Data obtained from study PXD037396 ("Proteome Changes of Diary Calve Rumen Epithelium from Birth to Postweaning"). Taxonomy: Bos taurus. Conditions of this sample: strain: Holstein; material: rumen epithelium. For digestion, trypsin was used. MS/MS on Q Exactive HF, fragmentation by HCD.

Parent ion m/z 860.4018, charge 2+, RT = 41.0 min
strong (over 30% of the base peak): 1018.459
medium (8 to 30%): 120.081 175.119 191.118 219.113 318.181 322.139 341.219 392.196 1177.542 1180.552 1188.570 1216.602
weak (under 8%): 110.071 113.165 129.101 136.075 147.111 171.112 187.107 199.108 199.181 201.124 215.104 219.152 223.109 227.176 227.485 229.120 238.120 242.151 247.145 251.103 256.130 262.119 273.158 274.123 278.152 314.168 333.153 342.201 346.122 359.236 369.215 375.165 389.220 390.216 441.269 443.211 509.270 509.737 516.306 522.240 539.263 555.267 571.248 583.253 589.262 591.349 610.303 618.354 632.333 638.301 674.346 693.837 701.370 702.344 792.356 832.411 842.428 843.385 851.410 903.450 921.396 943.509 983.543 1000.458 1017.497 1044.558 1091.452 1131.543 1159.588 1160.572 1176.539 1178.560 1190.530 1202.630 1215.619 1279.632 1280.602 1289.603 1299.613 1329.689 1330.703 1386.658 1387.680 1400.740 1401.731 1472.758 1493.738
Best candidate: ADFPTGIPEC(+57.02)GTDALR
Conf.: confident
Chemical formula: C73H114N20O26S
Calculated mass: 1718.7934 Da
Backbone bonds with an ion: 10 of 15
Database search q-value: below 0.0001
From protein: Valine--tRNA ligase (VARS1, E1BLV6)
Protein positions: 909-924
Protein's organism: Bos taurus
Measured neutral mass: 1718.789 Da
Stretches of unproven order: A1-F3, G11-D13, A14-L15
Peak annotations:
ion	m/z
immonium F	120.081
y1	175.119
int PTG-H2O	238.120
int PTG	256.130
y3	359.236
int PTGI	369.215
y9^2+	509.737
b6-H2O	571.248
b6	589.262
y6	632.333
a7	674.346
y13^2+	693.837
b7	702.344
y7	792.356
parent-H2O^2+	851.410
y8	921.396
y9-H2O	1000.458
y9	1018.459
y10	1131.543
y11	1188.570
y12	1289.603
y13	1386.658